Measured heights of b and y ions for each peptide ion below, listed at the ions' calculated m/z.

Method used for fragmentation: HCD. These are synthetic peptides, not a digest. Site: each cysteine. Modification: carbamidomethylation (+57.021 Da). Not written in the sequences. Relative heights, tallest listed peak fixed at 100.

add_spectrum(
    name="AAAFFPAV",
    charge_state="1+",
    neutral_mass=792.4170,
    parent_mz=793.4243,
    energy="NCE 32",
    mz=np.array([143.081, 189.123, 214.119, 286.176, 361.187, 433.245, 508.255, 605.308]),
    intensity=np.array([5, 6, 39, 100, 43, 26, 8, 2]),
    ann=["b2", "y2", "b3", "y3", "b4", "y4", "b5", "b6"]
)

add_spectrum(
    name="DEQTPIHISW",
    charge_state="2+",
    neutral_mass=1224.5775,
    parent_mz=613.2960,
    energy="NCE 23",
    mz=np.array([205.097, 245.077, 292.129, 373.135, 376.708, 405.213, 467.735, 474.183, 491.261, 511.251, 542.272, 555.783, 655.356, 684.320, 752.409, 821.379, 853.457, 934.463, 981.515, 1021.495]),
    intensity=np.array([30, 31, 21, 32, 3, 4, 1, 53, 29, 5, 13, 2, 3, 2, 100, 6, 52, 13, 16, 28]),
    ann=["y1", "b2", "y2", "b3", "y6^2", "y3", "b8^2", "b4", "y8^2", "b9^2", "y4", "y9^2", "y5", "b6", "y6", "b7", "y7", "b8", "y8", "b9"]
)

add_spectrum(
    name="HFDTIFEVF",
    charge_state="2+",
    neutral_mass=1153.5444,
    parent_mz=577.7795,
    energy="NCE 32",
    mz=np.array([166.086, 265.155, 285.135, 400.162, 501.209, 614.293, 761.362, 890.404, 989.473]),
    intensity=np.array([59, 23, 17, 9, 19, 65, 49, 100, 8]),
    ann=["y1", "y2", "b2", "b3", "b4", "b5", "b6", "b7", "b8"]
)

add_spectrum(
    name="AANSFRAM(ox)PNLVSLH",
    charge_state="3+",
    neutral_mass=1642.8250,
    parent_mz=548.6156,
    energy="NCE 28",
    mz=np.array([143.081, 156.077, 257.124, 269.161, 344.156, 356.193, 390.224, 433.203, 455.261, 463.742, 538.751, 568.345, 577.311, 595.293, 647.326, 650.845, 682.388, 694.361, 718.363, 751.383, 779.441, 786.901, 865.398, 997.514]),
    intensity=np.array([38, 47, 7, 6, 4, 17, 20, 3, 17, 1, 4, 12, 7, 4, 2, 27, 3, 47, 2, 100, 17, 13, 10, 1]),
    ann=["b2", "y1", "b3", "y2", "b4", "y3", "y7^2", "b8^2", "y4", "y8^2", "b10^2", "y5", "y10^2", "b11^2", "b6", "y11^2", "y6", "y12^2", "b7", "y13^2", "y7", "y14^2", "b8", "y9"]
)

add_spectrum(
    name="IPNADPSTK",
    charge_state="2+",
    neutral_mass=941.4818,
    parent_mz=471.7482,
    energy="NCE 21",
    mz=np.array([211.144, 366.680, 415.206, 432.245, 511.251, 547.272, 618.309, 732.352, 829.405]),
    intensity=np.array([5, 2, 100, 30, 24, 2, 3, 12, 10]),
    ann=["b2", "y7^2", "y8^2", "y4", "b5", "y5", "y6", "y7", "y8"]
)

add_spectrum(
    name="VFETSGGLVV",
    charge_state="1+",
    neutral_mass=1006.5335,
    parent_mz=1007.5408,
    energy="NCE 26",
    mz=np.array([217.155, 247.144, 376.187, 477.234, 564.266, 621.288, 632.361, 678.309, 761.404, 791.393, 890.462]),
    intensity=np.array([2, 9, 9, 9, 6, 7, 8, 36, 7, 100, 57]),
    ann=["y2", "b2", "b3", "b4", "b5", "b6", "y7", "b7", "y8", "b8", "b9"]
)

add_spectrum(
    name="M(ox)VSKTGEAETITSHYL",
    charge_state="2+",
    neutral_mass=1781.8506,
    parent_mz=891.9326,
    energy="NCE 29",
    mz=np.array([247.111, 295.165, 334.143, 432.224, 462.238, 519.256, 525.742, 563.286, 582.283, 620.307, 632.808, 725.365, 733.388, 744.854, 749.350, 768.881, 818.415, 820.387, 826.385, 834.436, 949.430, 963.478, 1034.515, 1050.477, 1163.561, 1220.579, 1264.609, 1321.627, 1351.641, 1449.722, 1536.754]),
    intensity=np.array([86, 27, 55, 79, 21, 52, 25, 33, 10, 71, 12, 21, 20, 89, 19, 82, 11, 12, 100, 32, 21, 20, 37, 18, 37, 72, 12, 84, 34, 15, 34]),
    ann=["b2", "y2", "b3", "y3", "b4", "y4", "b10^2", "b5", "y10^2", "b6", "b12^2", "y13^2", "y6", "b14^2", "b7", "y14^2", "y15^2", "b8", "b15^2", "y7", "b9", "y8", "y9", "b10", "y10", "y11", "b12", "y12", "b13", "y13", "y14"]
)

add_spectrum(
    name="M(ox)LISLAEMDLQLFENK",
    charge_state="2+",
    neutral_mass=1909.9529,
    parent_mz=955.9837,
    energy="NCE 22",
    mz=np.array([261.127, 261.156, 374.211, 390.198, 461.243, 537.267, 574.327, 645.364, 650.351, 774.407, 778.409, 825.924, 891.493, 905.447, 1006.520, 1020.474, 1133.558, 1137.561, 1261.617, 1266.604, 1337.641, 1374.701, 1450.725, 1521.769, 1537.757, 1650.841]),
    intensity=np.array([40, 27, 100, 40, 27, 47, 20, 27, 33, 20, 27, 7, 13, 13, 33, 13, 13, 33, 20, 47, 67, 20, 13, 7, 47, 13]),
    ann=["b2", "y2", "b3", "y3", "b4", "y4", "b5", "b6", "y5", "b7", "y6", "y14^2", "y7", "b8", "y8", "b9", "b10", "y9", "b11", "y10", "y11", "b12", "y12", "b13", "y13", "y14"]
)

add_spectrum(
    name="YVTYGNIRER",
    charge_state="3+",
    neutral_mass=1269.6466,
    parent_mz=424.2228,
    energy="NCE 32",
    mz=np.array([175.119, 263.139, 304.162, 372.709, 454.241, 504.765, 554.299, 744.411]),
    intensity=np.array([11, 5, 2, 8, 19, 100, 23, 4]),
    ann=["y1", "b2", "y2", "y6^2", "y7^2", "y8^2", "y9^2", "y6"]
)

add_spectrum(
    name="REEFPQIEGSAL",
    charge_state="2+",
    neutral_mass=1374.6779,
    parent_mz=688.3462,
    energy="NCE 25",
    mz=np.array([132.102, 203.139, 290.171, 347.193, 394.190, 450.732, 476.235, 515.254, 543.764, 562.262, 587.280, 622.799, 787.373, 814.430, 900.457, 1029.500, 1086.521, 1173.553, 1244.591]),
    intensity=np.array([46, 63, 13, 23, 13, 37, 33, 56, 45, 90, 32, 64, 77, 31, 100, 86, 33, 56, 33]),
    ann=["y1", "y2", "y3", "y4", "b6^2", "b7^2", "y5", "b8^2", "b9^2", "b4", "b10^2", "b11^2", "b6", "y8", "b7", "b8", "b9", "b10", "b11"]
)

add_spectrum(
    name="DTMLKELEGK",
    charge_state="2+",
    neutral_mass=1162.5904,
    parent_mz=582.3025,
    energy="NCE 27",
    mz=np.array([147.113, 204.134, 217.082, 333.177, 348.122, 352.203, 408.745, 446.261, 461.206, 474.265, 524.789, 575.304, 589.301, 703.398, 718.344, 816.483, 831.428, 947.523, 960.471, 1017.492]),
    intensity=np.array([16, 100, 31, 13, 43, 2, 10, 17, 21, 72, 93, 44, 3, 75, 15, 58, 14, 34, 36, 6]),
    ann=["y1", "y2", "b2", "y3", "b3", "y6^2", "y7^2", "y4", "b4", "y8^2", "y9^2", "y5", "b5", "y6", "b6", "y7", "b7", "y8", "b8", "b9"]
)

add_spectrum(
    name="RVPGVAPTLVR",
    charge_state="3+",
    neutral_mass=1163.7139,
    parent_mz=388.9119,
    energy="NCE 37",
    mz=np.array([175.119, 256.177, 274.187, 293.190, 353.230, 387.271, 410.251, 488.319, 509.319, 580.357, 585.372, 656.409]),
    intensity=np.array([35, 15, 11, 13, 1, 23, 100, 57, 62, 11, 61, 6]),
    ann=["y1", "b2", "y2", "y5^2", "b3", "y3", "b4", "y4", "b5", "b6", "y5", "y6"]
)

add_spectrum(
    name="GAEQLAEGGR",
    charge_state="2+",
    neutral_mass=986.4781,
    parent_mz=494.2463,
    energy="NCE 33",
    mz=np.array([129.066, 175.119, 232.140, 245.124, 258.108, 289.162, 301.666, 365.696, 386.167, 418.204, 489.242, 499.251, 570.288, 602.326, 730.384, 859.427]),
    intensity=np.array([26, 5, 3, 1, 30, 36, 2, 2, 8, 35, 100, 5, 1, 62, 26, 8]),
    ann=["b2", "y1", "y2", "y5^2", "b3", "y3", "y6^2", "y7^2", "b4", "y4", "y5", "b5", "b6", "y6", "y7", "y8"]
)

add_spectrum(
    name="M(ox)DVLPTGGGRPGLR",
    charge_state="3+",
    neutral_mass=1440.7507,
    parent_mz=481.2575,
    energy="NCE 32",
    mz=np.array([175.119, 263.070, 362.138, 385.225, 435.749, 442.277, 484.275, 540.817, 590.352, 647.865, 967.543]),
    intensity=np.array([4, 12, 21, 2, 4, 4, 100, 53, 19, 11, 1]),
    ann=["y1", "b2", "b3", "y8^2", "y9^2", "y4", "y10^2", "y11^2", "y12^2", "y13^2", "y10"]
)